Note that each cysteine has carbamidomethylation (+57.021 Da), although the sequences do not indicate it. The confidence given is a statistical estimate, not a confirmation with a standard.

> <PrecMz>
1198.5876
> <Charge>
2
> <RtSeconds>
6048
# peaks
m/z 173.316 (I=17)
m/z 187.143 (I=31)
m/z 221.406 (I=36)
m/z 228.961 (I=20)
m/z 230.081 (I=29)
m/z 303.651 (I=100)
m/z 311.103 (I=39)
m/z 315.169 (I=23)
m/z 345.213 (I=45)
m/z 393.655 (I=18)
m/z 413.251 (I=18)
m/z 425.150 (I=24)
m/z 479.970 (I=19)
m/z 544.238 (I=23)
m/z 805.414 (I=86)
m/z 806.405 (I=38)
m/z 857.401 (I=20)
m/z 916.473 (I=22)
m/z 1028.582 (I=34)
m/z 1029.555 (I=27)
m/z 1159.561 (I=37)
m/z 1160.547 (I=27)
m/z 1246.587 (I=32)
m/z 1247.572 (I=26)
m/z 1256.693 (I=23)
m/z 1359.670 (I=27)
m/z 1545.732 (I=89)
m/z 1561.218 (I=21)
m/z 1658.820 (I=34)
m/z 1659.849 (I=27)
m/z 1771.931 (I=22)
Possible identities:
1. YM(+15.99)NSLLIGELSPEQPSFEPTK (near certain, 99%)
Modifications: oxidation on M2
Formula: C107H166N24O36S
Theoretical neutral mass: 2395.1617 Da
Precursor mass error: -0.5 ppm
Explained intensity: 42%
Backbone bonds with an ion: 10 of 20
From protein: Acyl-CoA (8-3)-desaturase (FADS1, O60427)
Protein's organism: Homo sapiens
Neutral mass: 2395.161 Da
Annotation: {"345.213": "y3", "805.414": "y7", "1159.561": "y10", "1246.587": "y11", "1359.670": "y12", "1545.732": "y14", "1658.820": "y15", "1771.931": "y16", "311.103": "b2", "425.150": "b3"}

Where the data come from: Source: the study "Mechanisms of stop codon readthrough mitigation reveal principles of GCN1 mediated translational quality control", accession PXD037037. Species listed for the study: Caenorhabditis elegans and Homo sapiens. Proteolytic enzyme: trypsin. Spectra were acquired by HCD fragmentation; the instrument was Q Exactive HF.